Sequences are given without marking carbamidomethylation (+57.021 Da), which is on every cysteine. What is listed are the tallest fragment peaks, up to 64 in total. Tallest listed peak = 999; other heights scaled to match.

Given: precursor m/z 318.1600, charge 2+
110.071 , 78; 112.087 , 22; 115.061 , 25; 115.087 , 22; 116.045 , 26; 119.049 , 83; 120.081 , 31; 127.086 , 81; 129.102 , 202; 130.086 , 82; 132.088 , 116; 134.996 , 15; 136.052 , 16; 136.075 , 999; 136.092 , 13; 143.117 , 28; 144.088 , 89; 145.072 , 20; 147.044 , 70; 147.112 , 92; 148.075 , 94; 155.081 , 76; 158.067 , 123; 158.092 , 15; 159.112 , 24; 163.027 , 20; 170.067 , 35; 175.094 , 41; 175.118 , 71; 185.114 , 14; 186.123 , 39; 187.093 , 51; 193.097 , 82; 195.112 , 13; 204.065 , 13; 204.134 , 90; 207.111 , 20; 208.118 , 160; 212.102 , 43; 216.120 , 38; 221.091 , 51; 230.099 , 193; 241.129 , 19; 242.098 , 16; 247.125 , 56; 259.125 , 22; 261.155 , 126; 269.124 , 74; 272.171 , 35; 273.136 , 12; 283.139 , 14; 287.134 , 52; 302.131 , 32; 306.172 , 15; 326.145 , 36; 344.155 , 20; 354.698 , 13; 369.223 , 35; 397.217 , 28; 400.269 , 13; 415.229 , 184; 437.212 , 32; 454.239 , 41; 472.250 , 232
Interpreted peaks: 147.11: y1, 204.13: y2, 261.16: y3, 415.23: y5, 208.12: y5++, 472.25: y6, 221.09: b2, 129.10: y1-H2O, 130.09: y1-NH3, 186.12: y2-H2O, 193.10: a2, 127.09: internal-GP-CO, 155.08: internal-GP, 212.10: internal-GPG, 269.12: internal-GPGG, 136.08: Imm-Y
Putative peptide: YGPGGGK
Probability correct: 0.95
Mods: none
Theoretical neutral mass: 634.3075 Da
Error: -3.2 ppm
Matched intensity: 58%
Cleavages seen: 5 of 6
From protein: Pancreatic adenocarcinoma up-regulated factor (ZG16B, Q96DA0)
Taxon: Homo sapiens
Cleavage: one end was not made by the enzyme

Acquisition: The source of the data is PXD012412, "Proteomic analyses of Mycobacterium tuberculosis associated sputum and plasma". The study covers Mycobacterium tuberculosis and Homo sapiens. The proteins underwent trypsin digestion. Data were collected with HCD fragmentation on Q Exactive.